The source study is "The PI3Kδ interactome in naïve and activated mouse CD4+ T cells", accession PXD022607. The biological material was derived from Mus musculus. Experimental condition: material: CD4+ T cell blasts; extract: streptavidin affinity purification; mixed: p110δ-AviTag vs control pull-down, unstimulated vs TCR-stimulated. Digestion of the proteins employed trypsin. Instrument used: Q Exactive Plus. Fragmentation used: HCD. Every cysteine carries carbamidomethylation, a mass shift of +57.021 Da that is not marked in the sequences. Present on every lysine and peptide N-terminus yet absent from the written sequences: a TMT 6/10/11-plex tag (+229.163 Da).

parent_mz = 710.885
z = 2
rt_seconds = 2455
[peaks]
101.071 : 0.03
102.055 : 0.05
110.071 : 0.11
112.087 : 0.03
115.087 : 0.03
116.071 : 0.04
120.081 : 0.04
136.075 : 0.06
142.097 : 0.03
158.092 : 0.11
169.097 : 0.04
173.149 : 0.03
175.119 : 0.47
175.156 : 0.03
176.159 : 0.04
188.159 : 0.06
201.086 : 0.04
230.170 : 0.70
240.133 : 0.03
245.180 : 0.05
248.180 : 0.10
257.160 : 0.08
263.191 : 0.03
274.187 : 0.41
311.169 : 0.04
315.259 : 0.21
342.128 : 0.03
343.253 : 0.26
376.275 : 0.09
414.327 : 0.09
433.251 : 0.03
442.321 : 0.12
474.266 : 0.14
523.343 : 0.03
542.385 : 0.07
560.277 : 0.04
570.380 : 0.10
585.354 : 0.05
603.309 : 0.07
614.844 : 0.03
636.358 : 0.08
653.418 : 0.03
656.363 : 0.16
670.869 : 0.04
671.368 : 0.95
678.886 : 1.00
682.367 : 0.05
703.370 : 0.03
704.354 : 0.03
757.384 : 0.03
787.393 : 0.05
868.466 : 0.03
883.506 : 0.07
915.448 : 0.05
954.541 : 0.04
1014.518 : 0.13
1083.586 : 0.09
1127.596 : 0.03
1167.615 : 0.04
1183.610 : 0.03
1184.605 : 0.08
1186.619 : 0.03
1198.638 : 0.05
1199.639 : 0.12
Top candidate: IVQM(+15.99)TEAEVR (0.99)
Elemental formula: C57[13C]4H106N15[15N]O20S
Share of listed intensity explained: 61%
Bond coverage: 8 of 9
Taxon: Mus musculus
Measured neutral mass: 1419.755 Da
Order not shown by the fragments: A7-E8
Annotation:
- 678.886: parent-CH4SO^2
- 230.170: tag ion
- 175.119: y1
- 274.187: y2
- 343.253: b1
- 315.259: a1
- 474.266: y4
- 1014.518: y9-CH4SO
- 442.321: b2
- 158.092: y1-NH3
- 570.380: b3
- 414.327: a2
- 1083.586: b8-CH4SO
- 257.160: y2-NH3
- 603.309: y5
- 883.506: b6-CH4SO
- 542.385: a3
- 787.393: y7-CH4SO
- 915.448: y8-CH4SO
- 102.055: immonium E
- 954.541: b7-CH4SO
- 112.087: immonium R-NH3
- 101.071: immonium Q
- 653.418: b4-CH4SO
- 704.354: y6